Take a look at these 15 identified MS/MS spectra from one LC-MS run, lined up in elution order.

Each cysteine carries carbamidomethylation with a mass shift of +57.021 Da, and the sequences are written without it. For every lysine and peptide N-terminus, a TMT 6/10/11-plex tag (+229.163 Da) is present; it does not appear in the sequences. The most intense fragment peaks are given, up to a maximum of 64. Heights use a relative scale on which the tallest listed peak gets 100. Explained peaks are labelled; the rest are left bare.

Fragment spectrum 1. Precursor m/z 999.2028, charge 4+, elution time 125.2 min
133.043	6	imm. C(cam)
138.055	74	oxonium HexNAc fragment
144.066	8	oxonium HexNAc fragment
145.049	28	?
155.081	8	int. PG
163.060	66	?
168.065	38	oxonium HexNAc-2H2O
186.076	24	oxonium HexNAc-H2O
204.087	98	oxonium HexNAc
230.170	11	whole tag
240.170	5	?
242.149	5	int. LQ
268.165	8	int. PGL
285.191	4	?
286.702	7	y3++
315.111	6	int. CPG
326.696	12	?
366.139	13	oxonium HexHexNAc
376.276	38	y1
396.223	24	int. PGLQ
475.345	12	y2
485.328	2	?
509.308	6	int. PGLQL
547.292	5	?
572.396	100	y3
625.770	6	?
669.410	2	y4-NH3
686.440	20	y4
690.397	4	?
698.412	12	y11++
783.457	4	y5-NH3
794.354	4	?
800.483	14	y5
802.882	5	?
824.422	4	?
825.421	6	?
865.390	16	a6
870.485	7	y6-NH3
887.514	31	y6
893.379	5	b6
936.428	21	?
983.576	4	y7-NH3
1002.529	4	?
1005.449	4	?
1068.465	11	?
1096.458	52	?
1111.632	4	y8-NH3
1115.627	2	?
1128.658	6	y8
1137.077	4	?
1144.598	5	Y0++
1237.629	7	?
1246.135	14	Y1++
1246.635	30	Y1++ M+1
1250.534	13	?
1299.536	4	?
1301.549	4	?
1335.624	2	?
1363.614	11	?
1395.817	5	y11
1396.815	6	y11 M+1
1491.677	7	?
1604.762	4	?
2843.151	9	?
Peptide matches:
  NCSAACPGLQLSNNPVK, glycosylated (about 1705 Da of glycan, composition uncertain), taking the precursor as the M+1 isotope peak 0.90
Precursor neutral mass: 3992.782 Da

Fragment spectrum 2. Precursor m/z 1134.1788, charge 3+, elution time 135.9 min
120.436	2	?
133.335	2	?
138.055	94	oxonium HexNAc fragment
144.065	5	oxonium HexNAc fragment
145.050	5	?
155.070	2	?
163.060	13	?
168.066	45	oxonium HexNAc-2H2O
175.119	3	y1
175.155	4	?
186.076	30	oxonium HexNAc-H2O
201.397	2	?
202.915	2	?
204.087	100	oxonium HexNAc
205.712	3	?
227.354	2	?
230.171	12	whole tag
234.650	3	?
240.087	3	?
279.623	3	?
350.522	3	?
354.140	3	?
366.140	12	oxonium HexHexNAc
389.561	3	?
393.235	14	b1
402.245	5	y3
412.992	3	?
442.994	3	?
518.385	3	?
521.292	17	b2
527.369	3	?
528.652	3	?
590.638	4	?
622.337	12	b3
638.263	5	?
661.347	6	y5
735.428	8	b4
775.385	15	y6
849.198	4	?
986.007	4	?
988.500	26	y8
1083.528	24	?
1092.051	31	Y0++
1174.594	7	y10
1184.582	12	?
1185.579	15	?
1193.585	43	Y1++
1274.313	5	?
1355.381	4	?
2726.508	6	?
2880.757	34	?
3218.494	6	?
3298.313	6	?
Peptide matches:
  YQTLN[+1216.4229]CSVNVNCVNIR via the M+1 peak 0.90
Calculated monoisotopic mass: 3398.5055 Da
Bonds covered: 10 of 15
Protein's organism: Homo sapiens
Precursor neutral mass: 3399.515 Da (M+1 peak)
Residues whose order the peaks leave open: N5-C6, S7-V8, N9-V10, C12-V13, N14-I15

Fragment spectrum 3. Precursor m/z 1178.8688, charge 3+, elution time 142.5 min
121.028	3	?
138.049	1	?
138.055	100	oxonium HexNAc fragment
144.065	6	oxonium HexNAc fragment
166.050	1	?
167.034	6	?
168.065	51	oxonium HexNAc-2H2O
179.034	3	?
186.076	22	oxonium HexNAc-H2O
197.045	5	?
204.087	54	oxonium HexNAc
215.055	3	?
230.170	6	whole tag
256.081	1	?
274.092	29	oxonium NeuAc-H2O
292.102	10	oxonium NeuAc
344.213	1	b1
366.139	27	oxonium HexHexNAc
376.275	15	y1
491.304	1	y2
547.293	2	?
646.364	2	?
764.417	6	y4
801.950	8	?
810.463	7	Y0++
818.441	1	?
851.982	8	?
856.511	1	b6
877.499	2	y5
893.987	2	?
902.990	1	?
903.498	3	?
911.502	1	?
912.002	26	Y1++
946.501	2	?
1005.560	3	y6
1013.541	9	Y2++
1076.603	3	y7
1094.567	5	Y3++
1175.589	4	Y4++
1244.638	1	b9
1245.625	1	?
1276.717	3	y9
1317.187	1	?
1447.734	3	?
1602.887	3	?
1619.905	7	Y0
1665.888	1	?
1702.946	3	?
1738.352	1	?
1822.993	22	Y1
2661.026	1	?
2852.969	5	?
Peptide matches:
  N[+1913.6770]VTAQICIDK via the M+1 peak 0.90
Calculated monoisotopic mass: 3532.5889 Da
Bonds covered: 7 of 9
Protein's organism: Homo sapiens
Precursor neutral mass: 3533.585 Da (M+1 peak)
Residues whose order the peaks leave open: V2-T3, C7-I8

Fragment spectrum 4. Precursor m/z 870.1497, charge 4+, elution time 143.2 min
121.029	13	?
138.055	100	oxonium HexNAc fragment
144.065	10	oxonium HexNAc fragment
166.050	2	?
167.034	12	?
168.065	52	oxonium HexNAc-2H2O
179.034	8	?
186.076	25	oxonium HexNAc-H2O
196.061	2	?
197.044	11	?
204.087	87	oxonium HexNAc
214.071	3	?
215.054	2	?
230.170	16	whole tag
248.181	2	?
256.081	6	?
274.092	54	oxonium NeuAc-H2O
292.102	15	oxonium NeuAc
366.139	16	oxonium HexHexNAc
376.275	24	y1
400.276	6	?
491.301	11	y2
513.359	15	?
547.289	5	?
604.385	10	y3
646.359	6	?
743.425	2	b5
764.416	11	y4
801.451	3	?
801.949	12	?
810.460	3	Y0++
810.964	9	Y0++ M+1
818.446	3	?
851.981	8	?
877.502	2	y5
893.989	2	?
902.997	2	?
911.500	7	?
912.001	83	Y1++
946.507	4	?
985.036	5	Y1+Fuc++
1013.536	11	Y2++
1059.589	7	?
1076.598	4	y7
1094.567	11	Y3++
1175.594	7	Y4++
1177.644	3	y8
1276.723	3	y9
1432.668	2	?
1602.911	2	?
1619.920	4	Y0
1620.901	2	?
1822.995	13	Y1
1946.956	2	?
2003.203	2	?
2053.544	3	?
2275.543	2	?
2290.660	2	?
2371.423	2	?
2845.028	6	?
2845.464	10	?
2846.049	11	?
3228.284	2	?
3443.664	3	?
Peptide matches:
  N[+1856.6556]VTAQICIDK via the M+1 peak 0.90
Calculated monoisotopic mass: 3475.5674 Da
Bonds covered: 8 of 9
Protein's organism: Homo sapiens
Precursor neutral mass: 3476.570 Da (M+1 peak)
Residues whose order the peaks leave open: A4-Q5

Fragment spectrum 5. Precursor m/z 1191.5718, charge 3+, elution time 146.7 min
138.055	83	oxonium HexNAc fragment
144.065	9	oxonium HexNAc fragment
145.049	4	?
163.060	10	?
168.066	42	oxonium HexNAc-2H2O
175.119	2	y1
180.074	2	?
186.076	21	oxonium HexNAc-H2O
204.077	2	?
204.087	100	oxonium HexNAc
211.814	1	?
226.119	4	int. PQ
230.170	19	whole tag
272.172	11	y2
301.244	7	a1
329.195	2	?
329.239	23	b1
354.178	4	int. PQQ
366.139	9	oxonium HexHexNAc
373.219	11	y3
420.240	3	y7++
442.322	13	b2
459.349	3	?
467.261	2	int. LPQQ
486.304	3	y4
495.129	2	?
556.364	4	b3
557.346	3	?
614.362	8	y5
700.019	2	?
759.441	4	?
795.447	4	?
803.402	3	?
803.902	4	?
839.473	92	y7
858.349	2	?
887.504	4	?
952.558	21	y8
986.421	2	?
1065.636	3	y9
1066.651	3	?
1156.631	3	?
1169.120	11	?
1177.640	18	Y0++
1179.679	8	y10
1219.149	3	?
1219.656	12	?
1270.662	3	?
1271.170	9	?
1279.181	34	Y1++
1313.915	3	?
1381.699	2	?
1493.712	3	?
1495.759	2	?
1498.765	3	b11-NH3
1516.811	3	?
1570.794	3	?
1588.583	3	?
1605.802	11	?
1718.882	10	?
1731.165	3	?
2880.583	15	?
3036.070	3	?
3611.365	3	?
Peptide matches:
  VIN[+1216.4229]QTTCENLLPQQITPR via the M+2 peak 0.90
Calculated monoisotopic mass: 3569.6855 Da
Bonds covered: 12 of 17
Protein's organism: Homo sapiens
Precursor neutral mass: 3571.694 Da (M+2 peak)
Residues whose order the peaks leave open: Q4-E8, P12-Q13

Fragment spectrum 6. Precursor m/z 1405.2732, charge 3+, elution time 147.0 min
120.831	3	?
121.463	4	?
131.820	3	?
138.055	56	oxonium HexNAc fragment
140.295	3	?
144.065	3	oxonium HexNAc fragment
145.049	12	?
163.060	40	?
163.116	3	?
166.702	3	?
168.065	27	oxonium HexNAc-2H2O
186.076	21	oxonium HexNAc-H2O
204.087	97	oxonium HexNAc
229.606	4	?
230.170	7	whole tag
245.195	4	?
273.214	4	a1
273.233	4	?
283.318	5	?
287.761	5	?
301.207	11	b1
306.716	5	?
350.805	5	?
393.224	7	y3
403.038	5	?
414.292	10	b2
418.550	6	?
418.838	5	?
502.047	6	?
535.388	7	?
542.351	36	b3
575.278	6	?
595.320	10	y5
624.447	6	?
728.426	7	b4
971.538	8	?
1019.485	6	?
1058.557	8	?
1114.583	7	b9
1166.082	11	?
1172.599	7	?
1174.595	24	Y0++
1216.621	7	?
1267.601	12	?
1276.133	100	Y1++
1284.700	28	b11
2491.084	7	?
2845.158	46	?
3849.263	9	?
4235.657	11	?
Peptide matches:
  ALQWNAGSGGLPEN[+1864.6342]ETTFAR via the M+1 peak 0.90
Calculated monoisotopic mass: 4211.8101 Da
Bonds covered: 8 of 19
Protein's organism: Homo sapiens
Precursor neutral mass: 4212.798 Da (M+1 peak)
Residues whose order the peaks leave open: N5-G9, G10-L11, P12-E15, F18-R20

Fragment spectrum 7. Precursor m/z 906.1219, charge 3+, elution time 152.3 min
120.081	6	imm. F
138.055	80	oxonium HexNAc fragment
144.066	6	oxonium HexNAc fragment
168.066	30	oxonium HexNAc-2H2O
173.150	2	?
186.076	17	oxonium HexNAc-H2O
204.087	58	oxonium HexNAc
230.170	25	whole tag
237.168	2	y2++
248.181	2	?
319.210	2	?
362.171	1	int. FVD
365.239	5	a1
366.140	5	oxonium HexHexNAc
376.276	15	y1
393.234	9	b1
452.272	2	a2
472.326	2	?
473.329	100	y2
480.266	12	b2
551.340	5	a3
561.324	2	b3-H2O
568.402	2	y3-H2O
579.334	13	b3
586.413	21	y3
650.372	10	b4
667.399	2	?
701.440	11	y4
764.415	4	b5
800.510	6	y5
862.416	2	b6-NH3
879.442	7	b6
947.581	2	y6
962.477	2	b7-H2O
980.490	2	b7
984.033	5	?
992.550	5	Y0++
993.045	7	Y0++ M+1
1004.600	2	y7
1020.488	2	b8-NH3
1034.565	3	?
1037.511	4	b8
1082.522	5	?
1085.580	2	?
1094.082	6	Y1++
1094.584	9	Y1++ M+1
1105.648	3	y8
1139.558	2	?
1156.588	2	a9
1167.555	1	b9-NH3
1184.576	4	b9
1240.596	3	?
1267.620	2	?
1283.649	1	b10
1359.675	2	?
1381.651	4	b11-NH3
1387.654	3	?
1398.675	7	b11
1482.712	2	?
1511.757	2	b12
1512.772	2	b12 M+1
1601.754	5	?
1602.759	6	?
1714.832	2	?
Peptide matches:
  YSVAN[+730.2644]DTGFVDIPK via the M+2 peak 0.90
Calculated monoisotopic mass: 2713.3363 Da
Bonds covered: 13 of 13
Protein's organism: Homo sapiens
Precursor neutral mass: 2715.344 Da (M+2 peak)
Residues whose order the peaks leave open: none

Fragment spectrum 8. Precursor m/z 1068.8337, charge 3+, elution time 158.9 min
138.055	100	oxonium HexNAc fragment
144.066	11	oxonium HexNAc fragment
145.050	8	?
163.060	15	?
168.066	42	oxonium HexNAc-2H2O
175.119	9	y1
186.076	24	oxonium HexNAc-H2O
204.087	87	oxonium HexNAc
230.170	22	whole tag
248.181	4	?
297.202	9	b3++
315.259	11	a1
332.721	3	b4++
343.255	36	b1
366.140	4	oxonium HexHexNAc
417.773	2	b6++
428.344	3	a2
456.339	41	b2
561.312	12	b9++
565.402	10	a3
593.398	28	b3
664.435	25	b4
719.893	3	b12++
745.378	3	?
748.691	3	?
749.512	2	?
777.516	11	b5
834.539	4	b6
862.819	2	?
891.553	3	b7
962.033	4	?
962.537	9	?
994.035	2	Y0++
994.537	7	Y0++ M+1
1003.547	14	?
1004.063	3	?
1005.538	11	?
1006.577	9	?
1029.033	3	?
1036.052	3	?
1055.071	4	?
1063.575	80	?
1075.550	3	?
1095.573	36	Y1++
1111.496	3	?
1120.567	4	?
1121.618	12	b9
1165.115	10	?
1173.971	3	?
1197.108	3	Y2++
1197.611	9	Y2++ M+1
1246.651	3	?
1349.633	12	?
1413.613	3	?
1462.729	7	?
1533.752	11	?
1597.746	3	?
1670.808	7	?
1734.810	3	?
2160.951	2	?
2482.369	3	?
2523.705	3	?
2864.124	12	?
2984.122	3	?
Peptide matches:
  LLHALGGDDFLGM[+15.9949]LN[+1216.4229]R via the M+1 peak 0.90
Calculated monoisotopic mass: 3202.4788 Da
Bonds covered: 10 of 15
Protein's organism: Homo sapiens
Precursor neutral mass: 3203.479 Da (M+1 peak)
Residues whose order the peaks leave open: F10-G12, M13-N15

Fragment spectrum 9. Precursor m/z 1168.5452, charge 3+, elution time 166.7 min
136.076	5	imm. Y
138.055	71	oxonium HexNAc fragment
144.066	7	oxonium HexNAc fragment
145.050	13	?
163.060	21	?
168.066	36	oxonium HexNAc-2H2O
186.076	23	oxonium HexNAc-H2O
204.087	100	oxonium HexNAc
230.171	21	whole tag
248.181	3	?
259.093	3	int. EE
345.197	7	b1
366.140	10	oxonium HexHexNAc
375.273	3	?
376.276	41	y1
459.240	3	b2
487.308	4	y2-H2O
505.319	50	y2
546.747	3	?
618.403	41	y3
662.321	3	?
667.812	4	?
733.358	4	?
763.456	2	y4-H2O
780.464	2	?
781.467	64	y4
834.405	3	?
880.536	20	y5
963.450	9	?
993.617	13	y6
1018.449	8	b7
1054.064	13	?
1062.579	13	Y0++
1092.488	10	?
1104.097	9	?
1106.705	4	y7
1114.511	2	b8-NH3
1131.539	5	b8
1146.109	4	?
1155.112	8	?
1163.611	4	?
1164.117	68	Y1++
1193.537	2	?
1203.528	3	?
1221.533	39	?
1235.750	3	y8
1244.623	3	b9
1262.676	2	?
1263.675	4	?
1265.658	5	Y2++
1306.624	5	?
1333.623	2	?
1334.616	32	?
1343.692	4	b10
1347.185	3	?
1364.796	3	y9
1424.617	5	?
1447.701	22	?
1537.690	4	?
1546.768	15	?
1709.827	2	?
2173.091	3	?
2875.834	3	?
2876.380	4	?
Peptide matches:
  DN[+1378.4757]ATEEEILVYLEK via the M+1 peak 0.90
Calculated monoisotopic mass: 3501.6161 Da
Bonds covered: 11 of 13
Protein's organism: Homo sapiens
Precursor neutral mass: 3502.614 Da (M+1 peak)
Residues whose order the peaks leave open: A3-E5

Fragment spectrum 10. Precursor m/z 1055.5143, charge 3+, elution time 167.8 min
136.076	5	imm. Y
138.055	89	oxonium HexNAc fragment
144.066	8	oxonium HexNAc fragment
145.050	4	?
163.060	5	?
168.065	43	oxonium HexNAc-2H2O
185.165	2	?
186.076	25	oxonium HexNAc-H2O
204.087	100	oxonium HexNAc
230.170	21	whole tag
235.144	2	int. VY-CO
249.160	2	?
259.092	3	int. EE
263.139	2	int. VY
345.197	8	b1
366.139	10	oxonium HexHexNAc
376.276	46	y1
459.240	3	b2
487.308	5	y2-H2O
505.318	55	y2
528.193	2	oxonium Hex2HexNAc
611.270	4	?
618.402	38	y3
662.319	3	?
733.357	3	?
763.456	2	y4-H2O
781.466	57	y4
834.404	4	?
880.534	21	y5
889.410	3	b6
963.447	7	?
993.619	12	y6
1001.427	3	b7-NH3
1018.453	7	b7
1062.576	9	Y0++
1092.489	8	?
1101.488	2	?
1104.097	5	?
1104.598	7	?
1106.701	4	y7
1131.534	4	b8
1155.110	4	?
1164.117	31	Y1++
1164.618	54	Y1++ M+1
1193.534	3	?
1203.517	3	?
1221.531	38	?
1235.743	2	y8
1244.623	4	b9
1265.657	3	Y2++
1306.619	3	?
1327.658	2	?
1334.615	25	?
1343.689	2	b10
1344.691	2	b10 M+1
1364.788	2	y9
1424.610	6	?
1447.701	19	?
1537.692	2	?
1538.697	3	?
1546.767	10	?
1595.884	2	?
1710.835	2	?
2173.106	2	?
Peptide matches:
  DNATEEEILVYLEK, glycosylated (about 1038 Da of glycan, composition uncertain), taking the precursor as the M+2 isotope peak 0.90
Precursor neutral mass: 3163.521 Da

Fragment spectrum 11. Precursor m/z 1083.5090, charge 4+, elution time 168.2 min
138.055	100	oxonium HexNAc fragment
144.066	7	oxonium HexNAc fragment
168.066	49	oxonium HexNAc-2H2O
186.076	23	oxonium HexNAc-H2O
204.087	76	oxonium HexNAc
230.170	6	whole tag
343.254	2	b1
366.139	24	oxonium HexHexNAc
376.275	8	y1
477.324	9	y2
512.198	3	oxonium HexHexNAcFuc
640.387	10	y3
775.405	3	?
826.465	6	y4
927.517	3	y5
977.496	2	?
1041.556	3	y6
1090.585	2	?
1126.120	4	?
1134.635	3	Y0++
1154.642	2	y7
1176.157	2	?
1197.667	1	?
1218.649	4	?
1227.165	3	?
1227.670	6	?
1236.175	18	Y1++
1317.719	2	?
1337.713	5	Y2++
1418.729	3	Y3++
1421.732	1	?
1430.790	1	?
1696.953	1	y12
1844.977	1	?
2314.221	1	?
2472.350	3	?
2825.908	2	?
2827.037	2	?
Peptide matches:
  LNDTTLQVLNTWYTK plus an N-glycan near 2061 Da; its composition is open, taking the precursor as the M+2 isotope peak 0.90
Precursor neutral mass: 4330.007 Da

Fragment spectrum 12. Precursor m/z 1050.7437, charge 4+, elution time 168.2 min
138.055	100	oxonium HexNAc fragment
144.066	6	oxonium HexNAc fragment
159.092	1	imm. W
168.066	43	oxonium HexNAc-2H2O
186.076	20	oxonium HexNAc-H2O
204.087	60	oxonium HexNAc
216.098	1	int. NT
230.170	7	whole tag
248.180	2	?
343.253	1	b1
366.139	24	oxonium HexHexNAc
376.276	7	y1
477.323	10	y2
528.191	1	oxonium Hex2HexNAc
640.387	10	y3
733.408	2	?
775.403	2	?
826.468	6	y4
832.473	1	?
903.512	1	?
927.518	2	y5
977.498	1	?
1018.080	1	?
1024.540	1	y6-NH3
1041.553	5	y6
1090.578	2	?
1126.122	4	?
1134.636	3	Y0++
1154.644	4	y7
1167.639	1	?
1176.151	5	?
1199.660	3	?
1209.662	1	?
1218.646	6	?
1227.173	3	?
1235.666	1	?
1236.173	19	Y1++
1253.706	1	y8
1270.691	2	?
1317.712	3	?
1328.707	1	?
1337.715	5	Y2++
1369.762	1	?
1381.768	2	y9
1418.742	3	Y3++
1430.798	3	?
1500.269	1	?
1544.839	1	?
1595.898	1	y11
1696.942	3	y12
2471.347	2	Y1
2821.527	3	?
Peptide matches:
  LNDTTLQVLNTWYTK, glycosylated (about 1931 Da of glycan, composition uncertain), taking the precursor as the M+1 isotope peak 0.90
Precursor neutral mass: 4198.946 Da

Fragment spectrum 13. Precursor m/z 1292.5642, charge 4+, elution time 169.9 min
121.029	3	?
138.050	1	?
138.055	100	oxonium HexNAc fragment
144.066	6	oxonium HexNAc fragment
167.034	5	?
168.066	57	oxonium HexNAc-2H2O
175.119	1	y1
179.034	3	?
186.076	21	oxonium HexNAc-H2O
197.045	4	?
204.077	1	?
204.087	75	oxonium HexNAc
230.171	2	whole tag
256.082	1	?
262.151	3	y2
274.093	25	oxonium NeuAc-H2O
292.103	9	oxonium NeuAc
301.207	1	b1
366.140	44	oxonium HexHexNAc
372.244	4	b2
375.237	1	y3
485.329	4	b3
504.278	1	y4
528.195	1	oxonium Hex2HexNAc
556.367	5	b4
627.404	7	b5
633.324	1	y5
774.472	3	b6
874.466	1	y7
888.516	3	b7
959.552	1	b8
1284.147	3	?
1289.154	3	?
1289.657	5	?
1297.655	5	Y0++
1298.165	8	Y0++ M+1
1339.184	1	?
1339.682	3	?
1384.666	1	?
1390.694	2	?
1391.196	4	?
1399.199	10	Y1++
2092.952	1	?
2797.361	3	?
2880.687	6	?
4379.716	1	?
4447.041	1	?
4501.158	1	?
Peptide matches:
  AALAAFNAQNNGSNFQLEEISR carrying about 2571 Da of N-glycan of unsettled composition, taking the precursor as the M+2 isotope peak 0.90
Precursor neutral mass: 5166.228 Da

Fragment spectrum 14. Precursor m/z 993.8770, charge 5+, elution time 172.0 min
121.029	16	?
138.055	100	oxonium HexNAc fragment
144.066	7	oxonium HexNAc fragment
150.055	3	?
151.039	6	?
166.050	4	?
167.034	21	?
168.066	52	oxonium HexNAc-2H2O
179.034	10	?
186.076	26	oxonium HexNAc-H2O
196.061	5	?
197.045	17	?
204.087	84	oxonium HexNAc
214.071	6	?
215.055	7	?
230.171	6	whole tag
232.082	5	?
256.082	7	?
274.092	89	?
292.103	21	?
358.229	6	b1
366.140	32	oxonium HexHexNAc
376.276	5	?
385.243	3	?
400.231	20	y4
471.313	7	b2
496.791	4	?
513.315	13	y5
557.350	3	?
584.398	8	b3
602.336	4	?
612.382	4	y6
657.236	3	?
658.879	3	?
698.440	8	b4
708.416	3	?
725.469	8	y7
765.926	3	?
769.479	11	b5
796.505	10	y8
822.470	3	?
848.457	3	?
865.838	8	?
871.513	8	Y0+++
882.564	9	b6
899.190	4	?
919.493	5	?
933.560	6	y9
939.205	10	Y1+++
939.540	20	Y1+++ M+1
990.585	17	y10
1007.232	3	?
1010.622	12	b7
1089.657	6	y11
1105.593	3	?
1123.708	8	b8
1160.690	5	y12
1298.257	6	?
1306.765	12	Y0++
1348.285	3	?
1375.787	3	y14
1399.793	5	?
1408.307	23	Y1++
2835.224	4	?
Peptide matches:
  QLINALQINNTAVGHALVLPAGR plus an N-glycan near 2353 Da; its composition is open 0.90
Precursor neutral mass: 4964.349 Da

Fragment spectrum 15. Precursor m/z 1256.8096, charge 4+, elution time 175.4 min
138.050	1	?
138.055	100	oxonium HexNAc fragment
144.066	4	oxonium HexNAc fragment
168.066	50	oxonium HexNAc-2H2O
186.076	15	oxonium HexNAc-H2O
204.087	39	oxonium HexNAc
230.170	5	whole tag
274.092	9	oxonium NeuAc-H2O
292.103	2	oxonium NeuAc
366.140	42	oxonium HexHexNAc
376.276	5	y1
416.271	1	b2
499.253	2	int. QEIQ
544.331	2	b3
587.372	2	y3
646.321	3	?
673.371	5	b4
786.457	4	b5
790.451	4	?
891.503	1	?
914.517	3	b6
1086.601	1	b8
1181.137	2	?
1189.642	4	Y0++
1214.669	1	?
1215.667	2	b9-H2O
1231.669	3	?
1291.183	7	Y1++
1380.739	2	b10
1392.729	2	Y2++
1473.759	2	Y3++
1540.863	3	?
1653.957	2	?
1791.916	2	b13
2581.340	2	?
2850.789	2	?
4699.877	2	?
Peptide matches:
  SVQEIQATFFYFTPN[+2643.9414]K via the M+2 peak 0.90
Calculated monoisotopic mass: 5021.2138 Da
Bonds covered: 9 of 15
Precursor neutral mass: 5023.209 Da (M+2 peak)
Residues whose order the peaks leave open: S1-V2, A7-T8, Y11-T13, P14-N15

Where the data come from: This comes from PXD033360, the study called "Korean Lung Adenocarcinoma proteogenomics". Sample from Homo sapiens. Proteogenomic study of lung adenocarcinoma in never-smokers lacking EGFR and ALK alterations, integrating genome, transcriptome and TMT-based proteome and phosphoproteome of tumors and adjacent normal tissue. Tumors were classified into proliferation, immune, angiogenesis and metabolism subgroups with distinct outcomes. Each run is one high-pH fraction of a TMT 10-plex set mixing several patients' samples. The sample: material: lung tissue; clinical group: never-smoker lung adenocarcinoma without EGFR or ALK alteration; extract: tryptic peptides, high-pH reversed-phase fraction, global proteome; fraction: 14. For digestion, trypsin was used. Tandem mass spectra were obtained on Q Exactive by means of HCD fragmentation.